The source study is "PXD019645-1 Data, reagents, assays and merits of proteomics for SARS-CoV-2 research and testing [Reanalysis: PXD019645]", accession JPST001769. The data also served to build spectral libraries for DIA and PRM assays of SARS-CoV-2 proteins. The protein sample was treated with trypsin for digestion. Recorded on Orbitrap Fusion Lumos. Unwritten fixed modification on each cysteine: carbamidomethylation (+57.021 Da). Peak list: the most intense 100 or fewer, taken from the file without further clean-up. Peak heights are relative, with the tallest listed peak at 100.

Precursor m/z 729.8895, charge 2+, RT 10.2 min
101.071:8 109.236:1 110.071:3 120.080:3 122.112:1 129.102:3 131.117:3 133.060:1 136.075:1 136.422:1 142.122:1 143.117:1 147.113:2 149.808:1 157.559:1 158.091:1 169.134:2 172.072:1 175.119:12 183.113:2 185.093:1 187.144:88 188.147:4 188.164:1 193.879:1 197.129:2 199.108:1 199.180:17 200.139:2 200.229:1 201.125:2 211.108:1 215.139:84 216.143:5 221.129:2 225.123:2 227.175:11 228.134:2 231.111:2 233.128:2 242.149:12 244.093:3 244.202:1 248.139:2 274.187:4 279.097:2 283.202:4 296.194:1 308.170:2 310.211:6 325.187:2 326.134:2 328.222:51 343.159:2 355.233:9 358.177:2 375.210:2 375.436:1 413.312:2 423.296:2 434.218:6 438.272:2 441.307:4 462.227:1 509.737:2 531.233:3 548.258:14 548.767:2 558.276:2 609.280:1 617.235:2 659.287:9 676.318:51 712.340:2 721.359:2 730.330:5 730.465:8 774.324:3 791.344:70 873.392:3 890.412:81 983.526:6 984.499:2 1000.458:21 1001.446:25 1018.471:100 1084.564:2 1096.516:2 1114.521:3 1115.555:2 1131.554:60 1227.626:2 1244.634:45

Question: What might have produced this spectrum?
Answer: TILLQVDQNCVR
Confidence: confident, 99%

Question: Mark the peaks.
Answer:
mz,ion
1018.471,y8
187.144,a2
215.139,b2
890.412,y7
791.344,y6
1131.554,y9
676.318,y5
328.222,b3
1244.634,y10
1001.446,y8-NH3
1000.458,y8-H2O
199.180,int. IL-CO
548.258,y4
175.119,y1
242.149,int. LQ
227.175,int. IL
659.287,y5-NH3
355.233,int. LLQ
101.071,imm Q
310.211,b3-H2O
434.218,y3
216.143,b2 M+1
188.147,a2 M+1
441.307,b4
274.187,y2
774.324,y6-NH3
873.392,y7-NH3
244.093,int. DQ
1114.521,y9-NH3
531.233,y4-NH3
509.737,y8++
200.139,int. QV-CO
423.296,b4-H2O
343.159,int. QVD
228.134,int. QV
197.129,b2-H2O
413.312,a4
158.091,y1-NH3

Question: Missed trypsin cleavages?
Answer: No missed sites.